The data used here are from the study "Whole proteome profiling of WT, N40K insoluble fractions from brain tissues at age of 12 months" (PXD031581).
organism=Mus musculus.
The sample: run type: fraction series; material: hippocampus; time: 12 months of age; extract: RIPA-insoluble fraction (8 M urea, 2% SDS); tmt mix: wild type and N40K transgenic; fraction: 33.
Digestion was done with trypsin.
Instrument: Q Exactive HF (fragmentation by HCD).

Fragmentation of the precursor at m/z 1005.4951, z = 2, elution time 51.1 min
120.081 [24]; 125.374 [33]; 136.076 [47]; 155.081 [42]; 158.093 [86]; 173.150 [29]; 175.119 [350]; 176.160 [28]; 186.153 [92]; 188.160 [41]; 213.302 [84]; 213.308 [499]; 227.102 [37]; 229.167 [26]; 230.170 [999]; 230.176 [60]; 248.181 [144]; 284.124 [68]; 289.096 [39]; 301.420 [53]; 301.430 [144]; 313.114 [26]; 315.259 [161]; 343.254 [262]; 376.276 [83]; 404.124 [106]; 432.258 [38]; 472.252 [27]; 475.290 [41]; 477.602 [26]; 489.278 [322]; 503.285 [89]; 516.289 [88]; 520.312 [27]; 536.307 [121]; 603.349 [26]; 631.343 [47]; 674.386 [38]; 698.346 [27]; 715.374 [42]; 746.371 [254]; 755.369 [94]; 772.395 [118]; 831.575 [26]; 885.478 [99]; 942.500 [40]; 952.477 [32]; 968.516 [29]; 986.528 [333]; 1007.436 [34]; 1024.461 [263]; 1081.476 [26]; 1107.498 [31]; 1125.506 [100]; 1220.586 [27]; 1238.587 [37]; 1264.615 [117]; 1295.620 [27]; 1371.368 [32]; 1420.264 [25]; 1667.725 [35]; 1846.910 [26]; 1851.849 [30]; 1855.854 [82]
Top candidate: [TMT6plex]-LC[Carbamidomethyl]QDYDTIGPEGGSLR (almost certain)
PTMs: a TMT 6/10/11-plex tag on the N-terminus and carbamidomethylation on C2
Elemental formula: C82[13C]4H137N22[15N]O30S
Calculated mass: 2008.9727 Da
Bonds covered: 11 of 15
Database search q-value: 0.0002
Protein: Ankyrin-1 (Ank1, Q02357)
Species: Mus musculus
Neutral mass: 2008.976 Da
Stretches of unproven order: Y5-D6, P10-E11, G13-L15
Ions assigned:
- immonium Y, 136.076
- int(GP), 155.081
- y1-NH3, 158.093
- y1, 175.119
- int(PE), 227.102
- cleaved tag, 230.170
- int(GPE), 284.124
- int(C[Carbamidomethyl]Q), 289.096
- a1, 315.259
- b1, 343.254
- int(C[Carbamidomethyl]QD), 404.124
- y4, 432.258
- y5-NH3, 472.252
- a2, 475.290
- y5, 489.278
- b2, 503.285
- a3, 603.349
- b3, 631.343
- y7-NH3, 698.346
- y7, 715.374
- b4, 746.371
- y8-NH3, 755.369
- y8, 772.395
- y9, 885.478
- y10-H2O, 968.516
- y10, 986.528
- b6-NH3, 1007.436
- b6, 1024.461
- b7-H2O, 1107.498
- b7, 1125.506
- b8-H2O, 1220.586
- b8, 1238.587
- y12, 1264.615
- b9, 1295.620
- y15, 1667.725